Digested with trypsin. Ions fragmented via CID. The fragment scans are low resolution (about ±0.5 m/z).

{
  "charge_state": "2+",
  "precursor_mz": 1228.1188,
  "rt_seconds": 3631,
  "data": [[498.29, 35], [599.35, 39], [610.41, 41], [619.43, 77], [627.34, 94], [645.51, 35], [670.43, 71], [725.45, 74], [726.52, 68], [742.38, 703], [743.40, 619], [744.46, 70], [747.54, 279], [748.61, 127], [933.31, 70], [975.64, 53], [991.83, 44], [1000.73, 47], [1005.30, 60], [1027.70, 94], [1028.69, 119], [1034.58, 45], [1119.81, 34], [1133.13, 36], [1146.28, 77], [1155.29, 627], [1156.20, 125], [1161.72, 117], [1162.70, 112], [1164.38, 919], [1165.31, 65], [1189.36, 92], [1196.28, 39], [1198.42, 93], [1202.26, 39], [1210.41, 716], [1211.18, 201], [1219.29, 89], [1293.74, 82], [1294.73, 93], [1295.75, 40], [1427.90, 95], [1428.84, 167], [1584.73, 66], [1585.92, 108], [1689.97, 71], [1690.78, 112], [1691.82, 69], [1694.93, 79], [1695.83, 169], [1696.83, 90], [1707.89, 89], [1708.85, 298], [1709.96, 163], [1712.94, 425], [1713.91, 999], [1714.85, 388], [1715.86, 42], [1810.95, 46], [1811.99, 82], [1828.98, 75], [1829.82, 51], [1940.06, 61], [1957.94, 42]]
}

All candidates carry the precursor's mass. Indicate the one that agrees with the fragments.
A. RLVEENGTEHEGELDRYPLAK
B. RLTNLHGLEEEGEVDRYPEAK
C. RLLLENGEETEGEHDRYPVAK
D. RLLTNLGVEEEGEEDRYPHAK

(A)

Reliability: 99%
Explained peaks:
- 498.29: b4
- 599.35: a5
- 610.41: b5-NH3
- 627.34: b5
- 747.54: y6
- 748.61: y6 M+1
- 975.64: y8
- 1000.73: a9
- 1028.69: b9
- 1119.81: b19++
- 1155.29: b20++
- 1161.72: y10
- 1219.29: precursor-H2O++
- 1294.73: b11
- 1295.75: b11 M+1
- 1427.90: y12
- 1690.78: b15-H2O
- 1708.85: b15
- 1709.96: b15 M+1
- 1810.95: y16-H2O
- 1811.99: y16-NH3
- 1828.98: y16
- 1829.82: y16 M+1
- 1940.06: y17-H2O
- 1957.94: y17